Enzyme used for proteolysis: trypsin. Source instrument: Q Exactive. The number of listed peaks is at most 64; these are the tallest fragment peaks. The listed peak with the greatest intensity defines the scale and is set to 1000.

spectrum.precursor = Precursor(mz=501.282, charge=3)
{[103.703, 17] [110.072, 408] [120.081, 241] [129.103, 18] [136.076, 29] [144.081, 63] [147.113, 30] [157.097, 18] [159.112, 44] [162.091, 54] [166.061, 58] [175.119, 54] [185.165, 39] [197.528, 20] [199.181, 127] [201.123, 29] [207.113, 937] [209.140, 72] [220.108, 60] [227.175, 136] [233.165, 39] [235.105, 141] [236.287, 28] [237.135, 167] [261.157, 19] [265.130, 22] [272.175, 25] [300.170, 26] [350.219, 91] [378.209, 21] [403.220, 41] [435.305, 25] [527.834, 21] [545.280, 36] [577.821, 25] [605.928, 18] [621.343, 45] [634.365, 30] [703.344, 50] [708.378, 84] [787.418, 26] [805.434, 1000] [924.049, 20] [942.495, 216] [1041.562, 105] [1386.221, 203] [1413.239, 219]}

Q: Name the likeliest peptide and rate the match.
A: SFIIVHPSWFIR (0.99)

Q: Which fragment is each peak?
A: 110.072: imm. H; 120.081: imm. F; 175.119: y1; 199.181: internal II-28; 207.113: a2; 209.140: internal VH-28; 227.175: internal II; 233.165: internal FI-28; 235.105: b2; 237.135: internal VH; 261.157: internal FI; 350.219: internal IVH; 403.220: y6(2+); 577.821: y9(2+); 621.343: y4; 634.365: y10(2+); 708.378: y5; 787.418: y6-18; 805.434: y6; 942.495: y7; 1041.562: y8

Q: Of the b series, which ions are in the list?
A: b2.

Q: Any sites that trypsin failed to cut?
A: There are none.

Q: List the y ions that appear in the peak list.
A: y1, y4, y5, y6, y7, y8, y9 and y10.